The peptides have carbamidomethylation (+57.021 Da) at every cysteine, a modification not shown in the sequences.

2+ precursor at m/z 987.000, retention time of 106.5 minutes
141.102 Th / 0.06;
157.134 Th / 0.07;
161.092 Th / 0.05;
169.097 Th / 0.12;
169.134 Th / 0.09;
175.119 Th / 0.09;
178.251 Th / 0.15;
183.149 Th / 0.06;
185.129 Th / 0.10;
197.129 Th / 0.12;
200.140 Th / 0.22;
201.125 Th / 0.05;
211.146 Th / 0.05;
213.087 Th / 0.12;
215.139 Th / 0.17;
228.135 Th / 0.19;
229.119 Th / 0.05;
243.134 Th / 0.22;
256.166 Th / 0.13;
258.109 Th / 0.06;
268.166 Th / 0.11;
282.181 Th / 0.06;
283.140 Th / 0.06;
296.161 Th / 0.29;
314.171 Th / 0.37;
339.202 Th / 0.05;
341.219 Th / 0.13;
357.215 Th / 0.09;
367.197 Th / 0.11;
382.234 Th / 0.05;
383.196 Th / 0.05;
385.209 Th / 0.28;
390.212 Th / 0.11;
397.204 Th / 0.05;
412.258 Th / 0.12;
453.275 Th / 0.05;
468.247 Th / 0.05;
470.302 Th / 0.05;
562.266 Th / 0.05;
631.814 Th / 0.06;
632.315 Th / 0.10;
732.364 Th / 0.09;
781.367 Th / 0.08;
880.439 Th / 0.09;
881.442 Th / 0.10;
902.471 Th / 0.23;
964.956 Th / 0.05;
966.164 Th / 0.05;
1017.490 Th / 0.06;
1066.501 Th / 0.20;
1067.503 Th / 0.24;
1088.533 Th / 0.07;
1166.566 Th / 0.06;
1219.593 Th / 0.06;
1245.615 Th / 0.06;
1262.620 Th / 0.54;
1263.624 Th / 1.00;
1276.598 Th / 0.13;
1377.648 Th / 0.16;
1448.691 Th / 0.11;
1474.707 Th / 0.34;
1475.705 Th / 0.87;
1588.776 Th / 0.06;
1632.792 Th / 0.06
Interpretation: NIIALATGMADGLGLGDNTR (prob. 0.90)
Chemical formula: C82H141N25O29S
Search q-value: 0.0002
Explained peaks: 175.119 y1, 390.212 y3, 562.266 y5, 732.364 y7, 902.471 y9, 1017.490 y10, 1088.533 y11, 1219.593 y12, 1276.598 y13, 1377.648 y14, 1448.691 y15, 1632.792 y17, 228.135 b2, 341.219 b3, 412.258 b4, 200.140 a2, 256.166 int(ALA), 357.215 int(ALAT)
Probable co-eluting peptide: ELAALPDPVGEVTSMWTR (2+, m/z 986.50): 243.134 b2, 314.171 b3, 385.209 b4, 781.367 y6, 880.439 y7, 1066.501 y9, 1262.620 y11, 1474.707 y13

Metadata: The sample originates from Moorella thermoacetica ATCC 39073. Sample conditions: strain: ATCC 39073. Protease: trypsin. Mass spectrometer: Orbitrap Fusion Lumos. Fragmentation method: HCD.